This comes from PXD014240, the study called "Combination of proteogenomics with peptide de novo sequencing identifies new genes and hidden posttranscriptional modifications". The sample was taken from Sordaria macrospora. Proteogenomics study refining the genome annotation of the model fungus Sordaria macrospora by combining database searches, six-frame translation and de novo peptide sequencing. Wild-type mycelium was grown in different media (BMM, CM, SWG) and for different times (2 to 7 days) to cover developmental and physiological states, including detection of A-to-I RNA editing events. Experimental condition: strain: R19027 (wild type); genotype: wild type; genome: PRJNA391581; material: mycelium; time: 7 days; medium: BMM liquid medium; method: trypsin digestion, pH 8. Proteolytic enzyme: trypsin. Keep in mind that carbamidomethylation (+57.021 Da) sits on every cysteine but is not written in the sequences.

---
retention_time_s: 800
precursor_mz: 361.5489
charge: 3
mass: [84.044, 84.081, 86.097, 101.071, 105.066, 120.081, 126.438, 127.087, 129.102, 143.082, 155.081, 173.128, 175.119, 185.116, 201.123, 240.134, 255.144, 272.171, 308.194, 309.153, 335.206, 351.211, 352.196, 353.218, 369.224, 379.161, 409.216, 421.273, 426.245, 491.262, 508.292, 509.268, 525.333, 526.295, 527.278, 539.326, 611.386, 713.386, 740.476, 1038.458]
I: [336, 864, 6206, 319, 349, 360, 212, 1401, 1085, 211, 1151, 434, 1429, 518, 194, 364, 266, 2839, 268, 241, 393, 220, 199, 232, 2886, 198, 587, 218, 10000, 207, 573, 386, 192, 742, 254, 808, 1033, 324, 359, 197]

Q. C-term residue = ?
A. Arginine, symbol R.

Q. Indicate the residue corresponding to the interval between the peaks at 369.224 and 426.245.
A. Observed difference: 57.021. Matching residue: glycine (G). Residue mass: 57.021.

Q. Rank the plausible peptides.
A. QKLSSLGPPR
Posterior probability: 99%

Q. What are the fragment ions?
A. y1 (175.119) | y2 (272.171) | y3 (369.224) | y3++ (185.116) | y4 (426.245) | y5 (539.326) | y7 (713.386) | y2-NH3 (255.144) | y3-H2O (351.211) | y3-NH3 (352.196) | y4-NH3 (409.216) | b2-NH3 (240.134) | b3-NH3 (353.218) | b5-H2O (526.295) | b5-NH3 (527.278) | a1 (101.071) | int GP-CO (127.087) | int GP (155.081) | int LS-CO (173.128) | int LS (201.123) | imm(Q-NH3) (84.044) | imm(K-NH3) (84.081) | imm(L/I) (86.097)

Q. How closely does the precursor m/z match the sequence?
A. From the calculated m/z, 361.5487, an error of +0.4 ppm follows.

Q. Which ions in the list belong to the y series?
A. y1, y2, y3, y4, y5 and y7.

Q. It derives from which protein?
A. GIT Spa2 homology (SHD) domain-containing protein (SMACR_02846, A0A8S8ZPQ0), residues 179 to 188.

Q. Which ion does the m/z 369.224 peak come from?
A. m/z 369.224 corresponds to y3, i.e. the last 3 residues (PPR), charge 1+.